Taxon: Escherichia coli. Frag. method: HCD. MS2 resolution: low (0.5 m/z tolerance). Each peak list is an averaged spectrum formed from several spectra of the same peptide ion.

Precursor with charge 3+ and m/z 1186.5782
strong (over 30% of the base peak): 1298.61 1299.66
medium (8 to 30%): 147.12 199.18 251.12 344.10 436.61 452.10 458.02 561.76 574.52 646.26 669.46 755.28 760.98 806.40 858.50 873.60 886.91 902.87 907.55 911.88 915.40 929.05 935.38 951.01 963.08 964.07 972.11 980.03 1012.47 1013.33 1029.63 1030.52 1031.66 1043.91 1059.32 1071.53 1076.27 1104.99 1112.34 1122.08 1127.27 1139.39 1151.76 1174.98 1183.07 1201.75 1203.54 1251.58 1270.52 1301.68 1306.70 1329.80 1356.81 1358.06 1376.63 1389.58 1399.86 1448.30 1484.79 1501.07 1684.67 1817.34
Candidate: LTLEVRDALNSGSAGTEDEVTTPAADNAIAEAAER (probable, 90%)
Calculated monoisotopic mass: 3556.7129 Da
Backbone bonds with an ion: 9 of 34
From protein: Modulator of FtsH protease HflC (hflC, P0ABC3)
Protein positions: 147-181
Taxon: Escherichia coli
Residues the ladder does not order: L1-S13, A14-G15, T16-D18, D26-I29, A30-R35
Assigned peaks:
- y6, 646.26
- b18^2, 915.40
- b19^2, 980.03
- b20^2, 1029.63
- y10, 1059.32
- y12, 1201.75
- b12-H2O, 1251.58
- y13, 1298.61
- y13 isotope, 1299.66
- b13, 1356.81
- b15, 1484.79